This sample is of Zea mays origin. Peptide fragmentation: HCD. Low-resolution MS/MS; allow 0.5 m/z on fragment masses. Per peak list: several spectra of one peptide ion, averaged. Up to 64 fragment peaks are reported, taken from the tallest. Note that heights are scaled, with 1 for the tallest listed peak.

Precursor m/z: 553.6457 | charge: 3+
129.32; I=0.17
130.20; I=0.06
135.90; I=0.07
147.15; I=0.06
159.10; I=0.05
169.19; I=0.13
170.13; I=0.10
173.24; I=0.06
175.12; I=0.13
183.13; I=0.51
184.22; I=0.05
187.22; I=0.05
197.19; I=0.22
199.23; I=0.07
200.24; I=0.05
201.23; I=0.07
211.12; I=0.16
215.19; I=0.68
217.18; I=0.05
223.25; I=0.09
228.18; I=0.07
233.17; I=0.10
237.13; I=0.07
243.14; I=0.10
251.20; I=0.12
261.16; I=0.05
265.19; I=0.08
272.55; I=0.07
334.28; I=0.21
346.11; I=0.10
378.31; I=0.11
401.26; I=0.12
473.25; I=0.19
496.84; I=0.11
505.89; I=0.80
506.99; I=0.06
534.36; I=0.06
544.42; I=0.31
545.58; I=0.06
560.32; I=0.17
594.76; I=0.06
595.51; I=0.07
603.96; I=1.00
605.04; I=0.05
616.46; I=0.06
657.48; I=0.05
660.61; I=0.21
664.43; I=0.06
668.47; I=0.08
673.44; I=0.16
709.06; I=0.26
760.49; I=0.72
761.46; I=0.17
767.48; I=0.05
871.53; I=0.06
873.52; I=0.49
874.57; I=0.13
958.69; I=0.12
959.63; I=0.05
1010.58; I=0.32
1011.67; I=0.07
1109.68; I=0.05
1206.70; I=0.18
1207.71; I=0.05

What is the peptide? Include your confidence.
EIPLPVHLSEAGQIR
Confidence: 0.99
Could also be: -

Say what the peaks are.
[(175.12, "y1"), (215.19, "a2"), (237.13, "y4(2+)"), (243.14, "b2"), (473.25, "y4"), (496.84, "y9-H2O(2+)"), (505.89, "y9(2+)"), (544.42, "y5"), (545.58, "y5+i"), (603.96, "y11(2+)"), (660.61, "y12(2+)"), (673.44, "y6"), (709.06, "y13(2+)"), (760.49, "y7"), (761.46, "y7+i"), (873.52, "y8"), (874.57, "y8+i"), (1010.58, "y9"), (1011.67, "y9+i"), (1109.68, "y10"), (1206.70, "y11"), (1207.71, "y11+i")]

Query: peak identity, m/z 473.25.
The ion y4 accounts for m/z 473.25: the last 4 residues (GQIR), charge 1+.

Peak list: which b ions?
b2.

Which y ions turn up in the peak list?
y1, y4, y5, y6, y7, y8, y9, y10, y11, y12 and y13.